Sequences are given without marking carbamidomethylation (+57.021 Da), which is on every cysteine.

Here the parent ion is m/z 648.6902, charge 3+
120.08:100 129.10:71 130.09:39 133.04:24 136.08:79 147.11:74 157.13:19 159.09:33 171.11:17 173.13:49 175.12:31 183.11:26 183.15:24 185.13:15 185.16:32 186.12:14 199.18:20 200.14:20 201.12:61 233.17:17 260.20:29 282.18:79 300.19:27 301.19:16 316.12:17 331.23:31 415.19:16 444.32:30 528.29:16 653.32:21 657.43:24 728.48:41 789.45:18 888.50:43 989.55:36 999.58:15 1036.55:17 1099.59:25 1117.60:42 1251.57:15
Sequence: ISVIGSGNVGATCANVLALK
Estimated probability: 99%
Could also be: -
Elemental formula: C83H146N24O27S | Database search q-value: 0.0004 | Stretches of unproven order: I1-S2, I4-V9, G10-A11, C13-A14, N15-V16
Assignments: 282.18 [b3-H2O], 147.11 [y1], 129.10 [y1-H2O], 201.12 [b2], 173.13 [a2], 888.50 [y8], 1117.60 [y11], 130.09 [y1-NH3], 989.55 [y9], 331.23 [y3], 444.32 [y4], 260.20 [y2], 300.19 [b3], 183.11 [b2-H2O], 1099.59 [y11-H2O], 657.43 [y6], 133.04 [imm(C(cam))], 157.13 [LA-CO internal], 316.12 [GSGN internal], 171.11 [IG internal], 185.13 [LA internal]

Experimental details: Peptides were produced with trypsin as the protease. Instrument and fragmentation method: Q Exactive HF, HCD.